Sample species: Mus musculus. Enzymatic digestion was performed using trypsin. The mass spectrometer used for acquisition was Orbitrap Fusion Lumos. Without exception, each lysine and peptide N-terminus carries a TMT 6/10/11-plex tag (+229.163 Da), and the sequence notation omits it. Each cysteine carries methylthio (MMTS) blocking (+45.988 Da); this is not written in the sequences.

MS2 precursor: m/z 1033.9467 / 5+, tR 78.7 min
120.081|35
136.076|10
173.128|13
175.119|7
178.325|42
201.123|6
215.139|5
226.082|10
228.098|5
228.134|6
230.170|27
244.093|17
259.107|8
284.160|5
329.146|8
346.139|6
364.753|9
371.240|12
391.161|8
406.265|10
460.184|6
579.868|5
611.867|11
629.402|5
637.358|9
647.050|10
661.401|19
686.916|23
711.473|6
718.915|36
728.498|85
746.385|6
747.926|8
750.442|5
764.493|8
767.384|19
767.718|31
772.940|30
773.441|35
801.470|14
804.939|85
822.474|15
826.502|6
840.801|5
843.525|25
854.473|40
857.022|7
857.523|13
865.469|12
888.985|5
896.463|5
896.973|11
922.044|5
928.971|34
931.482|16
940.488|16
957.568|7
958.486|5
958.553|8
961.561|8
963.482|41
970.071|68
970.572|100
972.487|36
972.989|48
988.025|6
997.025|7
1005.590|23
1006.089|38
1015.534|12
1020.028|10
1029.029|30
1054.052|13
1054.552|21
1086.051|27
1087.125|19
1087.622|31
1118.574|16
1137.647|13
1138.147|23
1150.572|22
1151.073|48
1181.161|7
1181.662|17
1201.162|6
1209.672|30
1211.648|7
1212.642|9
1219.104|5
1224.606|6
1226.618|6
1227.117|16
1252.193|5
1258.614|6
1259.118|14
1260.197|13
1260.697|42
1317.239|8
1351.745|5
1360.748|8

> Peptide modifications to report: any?
Yes, as follows: oxidation on M1.

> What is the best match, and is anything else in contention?
M(ox)FIIDKVDGDVCSLNEFSITGSTYAPEGEVLKNDKPVR
Confidence: 99%

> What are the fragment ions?
- y1, 175.12
- y3, 371.24
- y4, 728.50
- y4^2, 364.75
- y5, 843.53
- y6, 957.57
- y11^2, 857.02
- y13^2, 970.07
- y13^3, 647.05
- y14^2, 1005.59
- y15^2, 1087.13
- y16^2, 1137.65
- y17^2, 1181.16
- y18^2, 1209.67
- y19^2, 1260.20
- b3, 637.36
- b4, 750.44
- b5, 865.47
- b6^2, 611.87
- b7^2, 661.40
- b8^2, 718.92
- b10^2, 804.94
- b11^2, 854.47
- b12^2, 928.97
- b13^2, 972.49
- b14^2, 1029.03
- b15^2, 1086.05
- b16^2, 1150.57
- y4-NH3, 711.47
- y5-NH3, 826.50
- y13-NH3^2, 961.56
- y18-NH3^2, 1201.16
- y21-NH3^2, 1351.75
- b5-CH4SO, 801.47
- b13-H2O^2, 963.48
- b14-H2O^2, 1020.03
- b18-H2O^2, 1258.61
- b18-NH3^2, 1259.12
- int SL-CO, 173.13
- int SL, 201.12
- int IT, 215.14
- int NE-H2O, 226.08
- int LN, 228.13
- int NE, 244.09
- int NEF, 391.16
- imm. F, 120.08
- imm. Y, 136.08
- cleaved tag, 230.17
- y11^2 M+1, 857.52
- y13^2 M+1, 970.57
- b13^2 M+1, 972.99
- y14^2 M+1, 1006.09
- y15^2 M+1, 1087.62
- y16^2 M+1, 1138.15
- b16^2 M+1, 1151.07
- y17^2 M+1, 1181.66